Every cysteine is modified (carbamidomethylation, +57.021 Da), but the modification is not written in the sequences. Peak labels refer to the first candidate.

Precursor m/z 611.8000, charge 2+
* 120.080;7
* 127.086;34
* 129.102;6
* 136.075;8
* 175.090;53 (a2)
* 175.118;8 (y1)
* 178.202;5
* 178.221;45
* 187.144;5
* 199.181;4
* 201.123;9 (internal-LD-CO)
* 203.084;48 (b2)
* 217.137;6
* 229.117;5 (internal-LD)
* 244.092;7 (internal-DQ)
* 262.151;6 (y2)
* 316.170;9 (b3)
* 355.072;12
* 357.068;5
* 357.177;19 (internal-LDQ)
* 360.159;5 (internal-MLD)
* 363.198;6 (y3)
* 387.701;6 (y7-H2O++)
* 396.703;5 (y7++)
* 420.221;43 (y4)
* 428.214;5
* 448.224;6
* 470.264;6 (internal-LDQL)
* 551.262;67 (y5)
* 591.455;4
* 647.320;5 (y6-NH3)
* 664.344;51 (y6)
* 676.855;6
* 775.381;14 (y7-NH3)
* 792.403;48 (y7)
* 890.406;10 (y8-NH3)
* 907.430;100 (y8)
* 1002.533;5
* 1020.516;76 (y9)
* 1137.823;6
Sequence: AMLDQLMGTSR - 99%
Modified residues: none
Theoretical neutral mass: 1221.5846 Da
Matched intensity: 78%
Source protein: Putative RNA-binding protein Luc7-like 2 (LUC7L2, Q9Y383)
Protein's organism: Homo sapiens
Precursor neutral mass: 1221.585 Da
Residues the ladder does not order: A1-M2

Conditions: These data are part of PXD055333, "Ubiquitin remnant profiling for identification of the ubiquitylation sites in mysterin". Organism: Homo sapiens. Experimental condition: strain: HEK293T; material: cells; genotype: mysterin RING finger and ATPase mutant (H4014N/K2426A/K2775A) overexpression; extract: K-ε-GG ubiquitin remnant peptide enrichment. The proteins had been digested by trypsin. Spectra from Orbitrap Fusion Lumos, fragmentation method HCD.